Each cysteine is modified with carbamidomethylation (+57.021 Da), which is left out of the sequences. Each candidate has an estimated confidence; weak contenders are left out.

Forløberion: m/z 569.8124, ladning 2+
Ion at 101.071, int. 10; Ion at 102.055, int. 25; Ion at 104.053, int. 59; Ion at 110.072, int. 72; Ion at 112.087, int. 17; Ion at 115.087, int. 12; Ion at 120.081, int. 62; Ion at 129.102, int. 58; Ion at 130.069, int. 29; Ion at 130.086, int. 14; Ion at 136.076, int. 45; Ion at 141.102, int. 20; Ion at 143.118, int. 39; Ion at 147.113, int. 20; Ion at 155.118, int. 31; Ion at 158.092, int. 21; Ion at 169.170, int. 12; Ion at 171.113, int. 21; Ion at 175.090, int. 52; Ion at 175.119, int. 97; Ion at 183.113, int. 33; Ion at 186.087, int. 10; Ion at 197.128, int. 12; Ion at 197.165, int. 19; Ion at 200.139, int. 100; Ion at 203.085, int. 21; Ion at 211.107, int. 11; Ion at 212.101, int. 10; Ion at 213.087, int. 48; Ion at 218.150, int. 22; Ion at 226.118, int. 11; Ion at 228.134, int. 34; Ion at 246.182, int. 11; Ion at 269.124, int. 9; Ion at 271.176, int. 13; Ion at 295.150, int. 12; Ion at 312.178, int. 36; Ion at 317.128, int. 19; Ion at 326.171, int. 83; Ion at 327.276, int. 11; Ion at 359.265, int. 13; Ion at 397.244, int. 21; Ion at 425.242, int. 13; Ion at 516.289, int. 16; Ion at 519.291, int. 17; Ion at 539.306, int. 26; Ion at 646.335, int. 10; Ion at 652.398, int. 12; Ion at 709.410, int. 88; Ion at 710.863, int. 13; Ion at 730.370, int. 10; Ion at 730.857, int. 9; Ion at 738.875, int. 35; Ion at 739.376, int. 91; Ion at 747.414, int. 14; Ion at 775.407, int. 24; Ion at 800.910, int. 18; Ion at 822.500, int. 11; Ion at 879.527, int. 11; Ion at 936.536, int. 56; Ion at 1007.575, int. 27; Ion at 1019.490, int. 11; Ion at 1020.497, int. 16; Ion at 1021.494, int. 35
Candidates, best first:
  MAGGIGLNIHR: 99%
PTMs: none
Calculated monoisotopic mass: 1137.6077 Da
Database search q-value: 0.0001
From protein: Ribonucleoside-diphosphate reductase large chain (rnr-1, Q9UW15)
Organism: Neurospora crassa
Precursor neutral mass: 1137.610 Da
Peak identities: [(175.119, "y1"), (312.178, "y2"), (539.306, "y4"), (709.410, "y6"), (822.500, "y7"), (936.536, "y9"), (1007.575, "y10"), (203.085, "b2"), (317.128, "b4"), (158.092, "y1-NH3"), (295.150, "y2-NH3"), (175.090, "a2"), (186.087, "internal AGG"), (228.134, "internal GGI"), (104.053, "M immonium"), (110.072, "H immonium"), (112.087, "R-NH3 immonium")]

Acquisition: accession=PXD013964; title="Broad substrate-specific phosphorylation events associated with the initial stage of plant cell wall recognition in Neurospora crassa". The sample was obtained from Neurospora crassa. Conditions of this sample: strain: FGSC 2489; genotype: wild type; medium: Vogel's salts, pre-grown on 2% sucrose; treatment: glucomannodextrins; dose: 2 mM; time: 2 minute. The protein sample was treated with trypsin for digestion. Spectra were acquired on Q Exactive.